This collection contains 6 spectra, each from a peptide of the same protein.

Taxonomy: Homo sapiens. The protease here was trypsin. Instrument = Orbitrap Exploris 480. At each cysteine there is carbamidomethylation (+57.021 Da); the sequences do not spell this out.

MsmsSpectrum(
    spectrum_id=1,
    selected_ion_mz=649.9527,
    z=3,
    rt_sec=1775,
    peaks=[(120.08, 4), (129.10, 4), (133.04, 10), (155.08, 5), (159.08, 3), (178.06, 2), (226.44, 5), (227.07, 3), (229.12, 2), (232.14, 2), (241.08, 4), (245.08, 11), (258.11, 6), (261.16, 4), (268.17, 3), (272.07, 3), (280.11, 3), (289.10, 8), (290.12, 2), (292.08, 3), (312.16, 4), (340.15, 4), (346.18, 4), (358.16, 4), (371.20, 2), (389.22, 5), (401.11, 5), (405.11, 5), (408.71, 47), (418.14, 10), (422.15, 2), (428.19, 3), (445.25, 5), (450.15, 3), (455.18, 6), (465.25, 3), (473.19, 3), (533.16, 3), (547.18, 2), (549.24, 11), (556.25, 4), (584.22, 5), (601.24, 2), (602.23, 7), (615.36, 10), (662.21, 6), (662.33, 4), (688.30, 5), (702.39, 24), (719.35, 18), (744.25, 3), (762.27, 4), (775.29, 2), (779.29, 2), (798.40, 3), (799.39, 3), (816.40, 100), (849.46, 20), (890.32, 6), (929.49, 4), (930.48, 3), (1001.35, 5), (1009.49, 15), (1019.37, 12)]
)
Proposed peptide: EDIDECQELPGLCQGGK (99%)
Fragment annotation:
y1-H2O	129.10
immonium C(cam)	133.04
int PG	155.08
b2-H2O	227.07
int DI	229.12
b2	245.08
int QE	258.11
y3	261.16
int LPG	268.17
int CQ	289.10
b3-H2O	340.15
b3	358.16
y4-H2O	371.20
y4	389.22
int DEC	405.11
y8 2+	408.71
int ECQ	418.14
b4-H2O	455.18
y9 2+	465.25
b4	473.19
int ECQE	547.18
y5	549.24
int PGLCQ	556.25
b5-H2O	584.22
b5	602.23
y6	662.33
y7	719.35
b6-H2O	744.25
b6	762.27
y8-NH3	799.39
y8	816.40
b7	890.32
y9	929.49
b8-H2O	1001.35
b8	1019.37

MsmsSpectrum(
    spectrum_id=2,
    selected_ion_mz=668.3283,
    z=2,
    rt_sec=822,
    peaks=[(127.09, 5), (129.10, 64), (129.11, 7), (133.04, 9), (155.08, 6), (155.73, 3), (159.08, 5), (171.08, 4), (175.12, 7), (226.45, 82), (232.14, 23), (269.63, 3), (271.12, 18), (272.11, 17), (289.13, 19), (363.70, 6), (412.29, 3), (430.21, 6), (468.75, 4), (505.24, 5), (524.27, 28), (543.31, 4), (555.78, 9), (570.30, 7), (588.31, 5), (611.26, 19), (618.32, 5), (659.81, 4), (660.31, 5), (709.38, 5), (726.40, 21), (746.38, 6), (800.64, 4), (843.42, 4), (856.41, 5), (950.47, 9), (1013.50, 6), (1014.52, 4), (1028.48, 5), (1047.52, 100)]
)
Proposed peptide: CKPGFQLASDGR (99%)
Fragment annotation:
int PG-CO	127.09
immonium R	129.11
a1	133.04
int PG	155.08
int AS	159.08
y1	175.12
y2	232.14
b2-H2O	271.12
b2-NH3	272.11
b2	289.13
int PGFQ	430.21
y5	505.24
y10 2+	524.27
y11 2+	588.31
y6	618.32
parent-NH3 2+	659.81
parent-NH3 2+ isotope	660.31
y7	746.38
y9	950.47
y10	1047.52

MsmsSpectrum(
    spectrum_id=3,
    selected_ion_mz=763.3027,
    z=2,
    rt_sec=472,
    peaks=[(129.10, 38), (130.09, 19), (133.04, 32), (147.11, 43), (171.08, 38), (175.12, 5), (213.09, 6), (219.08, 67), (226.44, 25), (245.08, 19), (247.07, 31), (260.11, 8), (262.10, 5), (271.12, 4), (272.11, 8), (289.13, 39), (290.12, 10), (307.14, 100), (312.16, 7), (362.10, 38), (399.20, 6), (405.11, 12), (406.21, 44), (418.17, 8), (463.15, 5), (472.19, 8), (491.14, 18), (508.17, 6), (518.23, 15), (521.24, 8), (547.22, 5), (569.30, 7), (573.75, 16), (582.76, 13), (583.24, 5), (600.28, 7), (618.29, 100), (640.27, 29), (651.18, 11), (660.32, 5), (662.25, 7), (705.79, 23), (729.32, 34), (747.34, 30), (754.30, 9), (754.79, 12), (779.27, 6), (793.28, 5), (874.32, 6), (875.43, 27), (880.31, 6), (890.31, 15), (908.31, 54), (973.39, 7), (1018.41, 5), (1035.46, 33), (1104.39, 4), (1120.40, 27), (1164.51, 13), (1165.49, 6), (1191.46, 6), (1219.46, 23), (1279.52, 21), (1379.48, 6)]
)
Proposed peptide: DMDECKEPDVCK (99%)
Fragment annotation:
y1-H2O	129.10
y1-NH3	130.09
immonium C(cam)	133.04
y1	147.11
int PD	213.09
a2	219.08
int DE	245.08
b2	247.07
int VC	260.11
y2-H2O	289.13
y2-NH3	290.12
y2	307.14
int PDV	312.16
b3	362.10
int DEC	405.11
y3	406.21
int ECK	418.17
a4	463.15
int PDVC	472.19
b4	491.14
y8 2+	518.23
y4	521.24
int ECKE	547.22
y9-H2O 2+	573.75
y9 2+	582.76
y5-H2O	600.28
y5	618.29
y10 2+	640.27
b5	651.18
y11 2+	705.79
y6-H2O	729.32
y6	747.34
parent-H2O 2+	754.30
parent-NH3 2+	754.79
b6	779.27
y7	875.43
b7-H2O	890.31
b7	908.31
y8	1035.46
b9	1120.40
y9	1164.51
b10	1219.46
y10	1279.52

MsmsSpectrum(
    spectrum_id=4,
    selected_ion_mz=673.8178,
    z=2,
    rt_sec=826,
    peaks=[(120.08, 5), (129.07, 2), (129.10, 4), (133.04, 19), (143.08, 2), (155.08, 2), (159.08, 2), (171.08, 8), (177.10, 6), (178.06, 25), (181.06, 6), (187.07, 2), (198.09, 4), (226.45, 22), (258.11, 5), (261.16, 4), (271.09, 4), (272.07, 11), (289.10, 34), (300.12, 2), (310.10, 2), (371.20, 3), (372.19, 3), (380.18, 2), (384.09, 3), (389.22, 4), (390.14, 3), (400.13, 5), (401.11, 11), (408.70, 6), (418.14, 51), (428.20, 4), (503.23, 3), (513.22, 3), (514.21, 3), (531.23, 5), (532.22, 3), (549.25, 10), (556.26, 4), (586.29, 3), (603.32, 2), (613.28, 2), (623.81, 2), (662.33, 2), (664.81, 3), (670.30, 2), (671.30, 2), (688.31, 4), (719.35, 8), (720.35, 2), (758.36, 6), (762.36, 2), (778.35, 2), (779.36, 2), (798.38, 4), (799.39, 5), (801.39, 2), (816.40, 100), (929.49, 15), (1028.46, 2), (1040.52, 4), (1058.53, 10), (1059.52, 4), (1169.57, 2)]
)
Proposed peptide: CQELPGLCQGGK (90%)
Fragment annotation:
y1-H2O	129.10
a1	133.04
int PG	155.08
int QE	258.11
y3	261.16
b2-H2O	271.09
b2-NH3	272.07
b2	289.10
y4-NH3	372.19
y4	389.22
a3	390.14
b3-H2O	400.13
b3-NH3	401.11
y8 2+	408.70
b3	418.14
int PGLC	428.20
a4	503.23
b4-H2O	513.22
b4	531.23
y5-NH3	532.22
y5	549.25
int PGLCQ	556.26
int PGLCQG	613.28
y6	662.33
parent-H2O 2+	664.81
y7	719.35
b7	798.38
y8	816.40
y9	929.49
y10-H2O	1040.52
y10	1058.53
y11-NH3	1169.57

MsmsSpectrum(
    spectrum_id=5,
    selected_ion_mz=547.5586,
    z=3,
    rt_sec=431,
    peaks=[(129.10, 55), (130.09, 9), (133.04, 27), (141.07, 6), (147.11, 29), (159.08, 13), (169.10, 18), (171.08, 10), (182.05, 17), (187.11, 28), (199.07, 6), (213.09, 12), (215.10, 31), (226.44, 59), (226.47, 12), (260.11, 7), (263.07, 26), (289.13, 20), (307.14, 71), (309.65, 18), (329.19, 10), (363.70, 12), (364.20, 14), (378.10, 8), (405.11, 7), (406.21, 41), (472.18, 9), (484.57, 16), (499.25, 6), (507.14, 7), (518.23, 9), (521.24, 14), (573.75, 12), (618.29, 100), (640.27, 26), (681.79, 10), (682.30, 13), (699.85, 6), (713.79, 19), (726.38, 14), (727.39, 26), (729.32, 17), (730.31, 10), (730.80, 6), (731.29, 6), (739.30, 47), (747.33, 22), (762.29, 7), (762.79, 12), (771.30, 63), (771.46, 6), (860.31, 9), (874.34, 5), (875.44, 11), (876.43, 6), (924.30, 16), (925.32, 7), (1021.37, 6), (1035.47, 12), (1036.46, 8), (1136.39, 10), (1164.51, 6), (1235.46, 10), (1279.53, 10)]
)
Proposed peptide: VDM[+15.9949]DECKEPDVCK (99%)
Fragment annotation:
y1-H2O	129.10
y1-NH3	130.09
immonium C(cam)	133.04
y1	147.11
a2	187.11
int PD	213.09
b2	215.10
int VC	260.11
int DM[+15.9949]	263.07
y2-H2O	289.13
y2	307.14
y5 2+	309.65
int DM[+15.9949]D	378.10
int DEC	405.11
y3	406.21
int PDVC	472.18
int DM[+15.9949]DE	507.14
y8 2+	518.23
y4	521.24
y9-H2O 2+	573.75
y5	618.29
y10 2+	640.27
y11-CH4SO 2+	681.79
y11 2+	713.79
y6-H2O	729.32
y6-NH3	730.31
y12-CH4SO 2+	739.30
y6	747.33
y12-H2O 2+	762.29
y12-NH3 2+	762.79
y12 2+	771.30
y7	875.44
y8	1035.47
y9	1164.51
b10	1235.46
y10	1279.53

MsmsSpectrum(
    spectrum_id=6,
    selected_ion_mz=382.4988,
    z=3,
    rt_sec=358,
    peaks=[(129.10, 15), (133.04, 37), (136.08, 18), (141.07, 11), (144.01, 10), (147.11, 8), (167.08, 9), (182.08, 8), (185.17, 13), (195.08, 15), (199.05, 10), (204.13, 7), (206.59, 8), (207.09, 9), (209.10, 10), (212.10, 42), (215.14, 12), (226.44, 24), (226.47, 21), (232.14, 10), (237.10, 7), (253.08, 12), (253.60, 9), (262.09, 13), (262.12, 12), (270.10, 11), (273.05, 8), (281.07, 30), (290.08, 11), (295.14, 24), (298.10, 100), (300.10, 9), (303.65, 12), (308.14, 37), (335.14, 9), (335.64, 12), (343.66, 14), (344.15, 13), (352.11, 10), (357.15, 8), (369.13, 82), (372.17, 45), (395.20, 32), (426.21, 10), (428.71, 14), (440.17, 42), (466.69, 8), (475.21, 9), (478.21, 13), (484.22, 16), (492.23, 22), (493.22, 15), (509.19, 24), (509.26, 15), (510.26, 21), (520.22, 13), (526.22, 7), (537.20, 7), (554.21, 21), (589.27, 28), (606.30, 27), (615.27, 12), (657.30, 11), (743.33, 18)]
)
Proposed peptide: CEIGAHNCGK (99%)
Fragment annotation:
y1-H2O	129.10
a1	133.04
y1	147.11
y2	204.13
a2	262.09
b2	290.08
y5 2+	308.14
y6-NH3 2+	335.14
y6 2+	343.66
y7 2+	372.17
y8 2+	428.71
y4	478.21
y9-H2O 2+	484.22
y9 2+	493.22
y5	615.27
y7	743.33

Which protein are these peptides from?
Fibrillin-1 (FBN1, P35555).